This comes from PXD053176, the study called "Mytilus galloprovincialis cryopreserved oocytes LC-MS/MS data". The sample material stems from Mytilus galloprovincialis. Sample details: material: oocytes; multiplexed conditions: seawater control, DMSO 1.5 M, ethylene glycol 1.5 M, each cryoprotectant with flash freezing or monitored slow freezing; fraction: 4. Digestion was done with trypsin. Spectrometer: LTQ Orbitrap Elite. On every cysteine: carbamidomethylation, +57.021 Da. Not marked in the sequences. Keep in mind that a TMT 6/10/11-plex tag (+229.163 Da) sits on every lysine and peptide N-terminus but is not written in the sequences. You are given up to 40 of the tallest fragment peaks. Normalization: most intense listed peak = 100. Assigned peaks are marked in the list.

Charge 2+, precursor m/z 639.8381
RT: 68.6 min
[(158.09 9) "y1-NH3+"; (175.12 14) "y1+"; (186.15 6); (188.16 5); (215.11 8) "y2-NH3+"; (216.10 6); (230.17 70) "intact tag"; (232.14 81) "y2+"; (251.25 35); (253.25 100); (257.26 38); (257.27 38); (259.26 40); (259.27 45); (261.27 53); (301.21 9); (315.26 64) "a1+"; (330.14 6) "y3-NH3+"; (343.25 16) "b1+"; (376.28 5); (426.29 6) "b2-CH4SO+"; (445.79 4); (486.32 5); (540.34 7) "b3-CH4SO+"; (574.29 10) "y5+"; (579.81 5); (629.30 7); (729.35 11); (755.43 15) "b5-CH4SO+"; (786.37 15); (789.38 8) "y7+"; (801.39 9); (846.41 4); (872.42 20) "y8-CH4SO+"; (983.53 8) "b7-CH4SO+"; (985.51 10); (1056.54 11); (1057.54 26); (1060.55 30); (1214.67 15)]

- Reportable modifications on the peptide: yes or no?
  Yes, it has oxidation on M2.

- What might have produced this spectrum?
  IM(ox)NTNIDGR
Assignment confidence: very strong

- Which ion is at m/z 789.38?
  m/z 789.38: y7+, the last 7 residues (NTNIDGR), charge 1+.

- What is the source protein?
  Small ribosomal subunit protein uS13 (MGAL_10B015393, A0A8B6G0N3), residues 15 to 23.

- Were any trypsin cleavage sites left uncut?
  It has none.